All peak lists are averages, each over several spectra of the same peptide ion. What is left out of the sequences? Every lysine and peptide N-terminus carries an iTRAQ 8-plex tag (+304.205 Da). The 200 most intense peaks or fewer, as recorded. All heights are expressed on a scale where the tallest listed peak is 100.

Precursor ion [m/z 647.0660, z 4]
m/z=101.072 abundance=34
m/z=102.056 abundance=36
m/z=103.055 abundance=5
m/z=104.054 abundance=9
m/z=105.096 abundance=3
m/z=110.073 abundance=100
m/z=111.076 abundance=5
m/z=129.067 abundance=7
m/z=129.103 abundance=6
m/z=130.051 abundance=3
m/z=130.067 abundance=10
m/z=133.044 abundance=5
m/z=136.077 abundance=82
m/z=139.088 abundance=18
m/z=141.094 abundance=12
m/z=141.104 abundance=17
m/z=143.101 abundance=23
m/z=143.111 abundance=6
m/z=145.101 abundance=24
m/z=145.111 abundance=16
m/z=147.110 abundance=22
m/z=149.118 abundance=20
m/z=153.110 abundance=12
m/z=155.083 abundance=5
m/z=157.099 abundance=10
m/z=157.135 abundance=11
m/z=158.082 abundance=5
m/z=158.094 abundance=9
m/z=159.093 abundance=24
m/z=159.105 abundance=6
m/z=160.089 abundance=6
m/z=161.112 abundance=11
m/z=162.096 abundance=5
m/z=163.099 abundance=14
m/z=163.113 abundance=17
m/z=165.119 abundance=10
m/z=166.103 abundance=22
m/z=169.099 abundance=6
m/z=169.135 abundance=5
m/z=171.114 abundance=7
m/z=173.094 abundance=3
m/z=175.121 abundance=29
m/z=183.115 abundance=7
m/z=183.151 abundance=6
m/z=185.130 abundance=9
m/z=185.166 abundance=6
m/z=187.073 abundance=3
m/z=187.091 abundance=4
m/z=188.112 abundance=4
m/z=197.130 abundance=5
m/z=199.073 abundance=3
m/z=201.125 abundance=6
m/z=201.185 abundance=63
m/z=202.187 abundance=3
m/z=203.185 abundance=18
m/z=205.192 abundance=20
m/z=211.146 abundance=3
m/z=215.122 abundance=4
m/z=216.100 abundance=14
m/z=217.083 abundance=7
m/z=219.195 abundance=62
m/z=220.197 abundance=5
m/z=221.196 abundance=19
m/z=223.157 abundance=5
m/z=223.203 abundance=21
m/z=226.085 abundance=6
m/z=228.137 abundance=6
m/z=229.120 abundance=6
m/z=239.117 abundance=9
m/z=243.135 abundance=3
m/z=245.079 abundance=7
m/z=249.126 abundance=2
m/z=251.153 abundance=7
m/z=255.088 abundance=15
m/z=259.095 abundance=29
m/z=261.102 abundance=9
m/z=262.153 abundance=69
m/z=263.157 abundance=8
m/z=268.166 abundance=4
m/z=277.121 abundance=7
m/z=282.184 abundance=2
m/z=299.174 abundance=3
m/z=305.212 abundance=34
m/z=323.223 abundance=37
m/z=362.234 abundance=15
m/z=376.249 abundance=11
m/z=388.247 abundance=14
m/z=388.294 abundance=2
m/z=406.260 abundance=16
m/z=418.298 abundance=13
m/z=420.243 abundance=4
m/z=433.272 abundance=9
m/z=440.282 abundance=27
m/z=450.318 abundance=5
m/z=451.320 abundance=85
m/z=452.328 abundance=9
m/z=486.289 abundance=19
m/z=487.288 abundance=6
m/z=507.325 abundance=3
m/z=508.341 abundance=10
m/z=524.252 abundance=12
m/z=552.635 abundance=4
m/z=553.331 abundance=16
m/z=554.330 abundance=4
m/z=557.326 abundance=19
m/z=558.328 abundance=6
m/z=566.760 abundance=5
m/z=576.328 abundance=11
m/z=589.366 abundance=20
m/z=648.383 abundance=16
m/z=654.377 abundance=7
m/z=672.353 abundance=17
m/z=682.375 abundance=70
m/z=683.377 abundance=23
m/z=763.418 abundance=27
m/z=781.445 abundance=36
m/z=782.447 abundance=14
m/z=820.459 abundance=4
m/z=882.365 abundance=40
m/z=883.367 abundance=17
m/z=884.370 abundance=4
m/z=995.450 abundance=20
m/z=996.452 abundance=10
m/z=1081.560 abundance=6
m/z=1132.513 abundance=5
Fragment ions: 175.121 is y1 +R, 262.153 is y2 +S, 524.252 is y4 +FD, 882.365 is y8, 995.450 is y9 +L, 1132.513 is y10 +H, 566.760 is y10²⁺, 406.260 is b1 +T, 553.331 is b2 +F, 682.375 is b3 +E, 781.445 is b4 +V, 158.094 is y1-NH3, 654.377 is a3, 228.137 is int LGG, 102.056 is Imm-E, 110.073 is Imm-H, 305.212 is whole tag, 111.076 is Imm-H+i, 263.157 is y2+i, 554.330 is b2+i, 683.377 is b3+i, 782.447 is b4+i, 883.367 is y8+i, 884.370 is y8+2i, 996.452 is y9+i
What it could be:
1. TFEVLATNGDTHLGGEDFDSR, probability 99%
Modified residues: only the fixed ones
Formula: C104[13C]7H169N30[15N]O40
Calculated monoisotopic mass: 2584.2348 Da
Matched intensity: 31%
Bonds covered: 10 of 20
Order not shown by the fragments: L5-T11, G14-D17, F18-D19

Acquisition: The sample analysed here came from Escherichia coli. Fragmentation method: HCD.